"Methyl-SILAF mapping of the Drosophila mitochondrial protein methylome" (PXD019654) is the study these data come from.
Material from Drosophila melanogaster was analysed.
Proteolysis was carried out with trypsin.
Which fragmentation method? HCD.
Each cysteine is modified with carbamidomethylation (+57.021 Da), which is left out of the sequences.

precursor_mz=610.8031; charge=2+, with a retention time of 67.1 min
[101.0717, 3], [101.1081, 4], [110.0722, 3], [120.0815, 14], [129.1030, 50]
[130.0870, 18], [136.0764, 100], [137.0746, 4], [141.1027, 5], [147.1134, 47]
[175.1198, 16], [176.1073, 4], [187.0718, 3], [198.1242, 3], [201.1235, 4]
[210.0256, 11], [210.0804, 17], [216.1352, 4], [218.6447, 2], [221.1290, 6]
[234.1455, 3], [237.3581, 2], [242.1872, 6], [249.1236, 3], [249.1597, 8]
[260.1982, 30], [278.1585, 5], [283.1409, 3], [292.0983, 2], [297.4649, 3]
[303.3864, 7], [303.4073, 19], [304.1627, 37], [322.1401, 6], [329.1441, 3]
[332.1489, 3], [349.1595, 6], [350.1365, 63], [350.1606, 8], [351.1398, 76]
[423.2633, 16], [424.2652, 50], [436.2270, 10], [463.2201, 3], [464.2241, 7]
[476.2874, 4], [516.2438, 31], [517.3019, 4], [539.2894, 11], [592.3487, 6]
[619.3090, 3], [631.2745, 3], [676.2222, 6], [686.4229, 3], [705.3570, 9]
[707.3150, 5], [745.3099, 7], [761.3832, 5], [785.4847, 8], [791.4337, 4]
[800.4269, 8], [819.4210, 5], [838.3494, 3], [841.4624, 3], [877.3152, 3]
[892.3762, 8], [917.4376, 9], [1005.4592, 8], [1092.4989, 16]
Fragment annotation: 175.1198 [y1 +R], 304.1627 [y2 +E], 516.2438 [y4 +PD], 631.2745 [y5 +D], 745.3099 [y6 +N], 892.3762 [y7 +F], 1005.4592 [y8 +L], 1092.4989 [y9 +S], 216.1352 [b2 +KS], 476.2874 [b4 +LF], 705.3570 [b6 +ND], 917.4376 [b8 +PD], 198.1242 [b2-18], 101.1081 [a1], 120.0815 [immonium F]
Best match: KSLFNDPDER
ID confidence: 99%
Other candidates: none found
Modified residues: none
Calculated monoisotopic mass: 1219.5833 Da
Mass error: +6.8 ppm
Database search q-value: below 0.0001
Species: Drosophila melanogaster
Residues whose order the peaks leave open: P7-D8